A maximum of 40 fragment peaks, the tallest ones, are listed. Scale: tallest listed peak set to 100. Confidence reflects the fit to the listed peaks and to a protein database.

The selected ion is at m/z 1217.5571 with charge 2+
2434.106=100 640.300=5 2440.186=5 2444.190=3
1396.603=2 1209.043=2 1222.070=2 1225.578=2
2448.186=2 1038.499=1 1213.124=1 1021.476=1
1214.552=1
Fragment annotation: 640.300 (y6), 1396.603 (y12), 1038.499 (b9), 1021.476 (b9-NH3), 1209.043 (precursor-NH3²⁺), 2434.106 (precursor)
Assignment: GYIWNYGAIPQTWEDPGHSDK
Chance of being right: 60%

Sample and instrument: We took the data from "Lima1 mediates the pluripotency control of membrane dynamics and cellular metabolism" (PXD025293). The sample derives from Mus musculus. Recorded for this sample: treatment: proximity-dependent biotinylation of Lima1 interactors; extract: anti-biotin antibody enrichment of biotinylated peptides. Proteolysis was carried out with trypsin. MS used: timsTOF Pro. The peak lists were processed by MaxQuant, which moves fragments of known charge to their 1+ m/z.